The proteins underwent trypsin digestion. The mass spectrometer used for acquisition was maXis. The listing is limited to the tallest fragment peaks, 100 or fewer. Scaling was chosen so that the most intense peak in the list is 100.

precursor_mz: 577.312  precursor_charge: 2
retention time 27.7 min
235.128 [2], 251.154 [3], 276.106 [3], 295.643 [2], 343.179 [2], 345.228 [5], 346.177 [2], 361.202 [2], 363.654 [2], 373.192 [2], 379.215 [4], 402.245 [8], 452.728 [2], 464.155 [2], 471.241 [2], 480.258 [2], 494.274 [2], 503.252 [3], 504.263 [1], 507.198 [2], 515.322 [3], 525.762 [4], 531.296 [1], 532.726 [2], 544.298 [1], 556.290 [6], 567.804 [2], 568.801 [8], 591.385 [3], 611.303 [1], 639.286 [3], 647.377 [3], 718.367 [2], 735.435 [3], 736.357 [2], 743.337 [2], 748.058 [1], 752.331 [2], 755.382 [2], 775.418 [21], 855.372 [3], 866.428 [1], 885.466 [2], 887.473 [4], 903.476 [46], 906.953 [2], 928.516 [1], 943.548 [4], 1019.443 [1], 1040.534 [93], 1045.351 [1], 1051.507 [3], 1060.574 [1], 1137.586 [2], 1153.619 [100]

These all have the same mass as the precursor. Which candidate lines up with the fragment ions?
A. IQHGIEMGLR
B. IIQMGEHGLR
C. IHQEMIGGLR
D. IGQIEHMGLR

C; IHQEMIGGLR.

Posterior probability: 99%
Peak labels:
1153.619  precursor
1040.534  y9
903.476  y8
775.418  y7
402.245  y4
568.801  precursor-NH3++
345.228  y3
379.215  b3
251.154  b2
639.286  b5
515.322  y5
361.202  b3-H2O
885.466  y8-H2O
611.303  a5
866.428  b8